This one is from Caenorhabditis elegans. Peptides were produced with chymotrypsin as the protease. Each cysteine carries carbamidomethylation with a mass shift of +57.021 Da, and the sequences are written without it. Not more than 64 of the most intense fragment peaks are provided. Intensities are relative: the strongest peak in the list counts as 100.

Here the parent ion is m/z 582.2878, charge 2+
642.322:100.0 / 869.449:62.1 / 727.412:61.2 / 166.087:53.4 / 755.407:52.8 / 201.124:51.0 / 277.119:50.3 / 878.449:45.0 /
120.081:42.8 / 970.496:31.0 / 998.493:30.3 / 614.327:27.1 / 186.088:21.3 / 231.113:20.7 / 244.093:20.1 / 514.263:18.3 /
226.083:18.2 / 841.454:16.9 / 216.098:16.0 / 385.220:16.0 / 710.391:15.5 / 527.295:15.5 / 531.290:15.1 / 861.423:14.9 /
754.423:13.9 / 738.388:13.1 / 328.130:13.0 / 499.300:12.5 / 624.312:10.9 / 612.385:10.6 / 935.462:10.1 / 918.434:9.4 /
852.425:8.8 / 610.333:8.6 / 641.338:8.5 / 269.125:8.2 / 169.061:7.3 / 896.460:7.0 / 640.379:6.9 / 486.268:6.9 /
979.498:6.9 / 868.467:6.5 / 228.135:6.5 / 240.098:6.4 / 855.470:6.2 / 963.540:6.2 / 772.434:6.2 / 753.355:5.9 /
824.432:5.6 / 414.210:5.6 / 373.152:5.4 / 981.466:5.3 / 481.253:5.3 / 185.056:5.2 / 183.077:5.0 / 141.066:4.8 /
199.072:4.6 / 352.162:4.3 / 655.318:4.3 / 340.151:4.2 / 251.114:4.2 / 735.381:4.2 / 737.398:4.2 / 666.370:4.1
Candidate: DIREQLNEF - secure
Formula: C50H78N14O18
Monoisotopic mass: 1162.5619 Da
Matched intensity: 68%
Backbone bonds with an ion: 7 of 8
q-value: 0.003
Precursor neutral mass: 1162.561 Da
Residues whose order the peaks leave open: D1-I2
Assignments: 642.322 (b5) | 869.449 (b7) | 727.412 (a6) | 166.087 (y1) | 755.407 (b6) | 201.124 (a2) | 277.119 (y2-H2O) | 120.081 (imm(F)) | 970.496 (a8) | 998.493 (b8) | 614.327 (a5) | 244.093 (int NE) | 514.263 (b4) | 226.083 (int NE-H2O) | 841.454 (a7) | 216.098 (int NE-CO) | 385.220 (b3) | 527.295 (int IREQ) | 624.312 (b5-H2O) | 935.462 (y7) | 918.434 (y7-NH3) | 852.425 (b7-NH3) | 486.268 (a4) | 228.135 (int LN) | 414.210 (int REQ) | 981.466 (b8-NH3) | 737.398 (b6-H2O)